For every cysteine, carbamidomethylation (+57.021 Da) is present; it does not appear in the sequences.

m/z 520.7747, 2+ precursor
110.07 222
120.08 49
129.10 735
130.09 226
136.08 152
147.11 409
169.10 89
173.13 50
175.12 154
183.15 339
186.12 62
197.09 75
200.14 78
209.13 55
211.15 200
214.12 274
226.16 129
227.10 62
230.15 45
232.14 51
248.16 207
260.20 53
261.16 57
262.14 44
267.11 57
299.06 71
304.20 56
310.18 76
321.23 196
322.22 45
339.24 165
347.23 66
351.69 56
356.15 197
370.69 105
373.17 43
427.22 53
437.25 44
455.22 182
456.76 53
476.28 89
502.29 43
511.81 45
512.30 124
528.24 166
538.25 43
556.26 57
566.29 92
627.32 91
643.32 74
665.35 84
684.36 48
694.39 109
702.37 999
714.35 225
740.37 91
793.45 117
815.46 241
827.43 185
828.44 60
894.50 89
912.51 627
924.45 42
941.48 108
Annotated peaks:
- 129.10: y_1-H2O
- 147.11: y_1
- 214.12: b_2
- 130.09: y_1-NH3
- 714.35: y_6
- 110.07: Imm-H
- 827.43: y_7
- 528.24: y_4
- 941.48: y_8
- 627.32: y_5
- 310.18: b_3-NH3
- 197.09: b_2-NH3
- 186.12: a_2
- 262.14: y_2
- 437.25: int. LSVH
- 373.17: y_3-H2O
- 924.45: y_8-NH3
Putative peptide: VNLSVHEDK
Match confidence: firm
Modified residues: none
Molecular formula: C44H73N13O16
Theoretical neutral mass: 1039.5298 Da
Cleavages seen: 7 of 8
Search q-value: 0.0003
Observed mass: 1039.535 Da
Order not shown by the fragments: H6-E7
Probable second peptide in the scan: KPLPEEVTK, charge 2, m/z 520.81; its peaks: b_2 226.16, y_2 248.16, b_3 339.24, y_3 347.23, y_4 476.28, b_6 694.39, y_6 702.37, b_7 793.45, y_7 815.46, b_8 894.50, y_8 912.51

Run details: organism=Bombyx mori. Sample conditions: material: whole animal; time: egg, freshly laid (white); stage: egg. The peptides come from proteins digested with trypsin. Spectra were acquired by HCD fragmentation; the instrument was Orbitrap Exploris 480.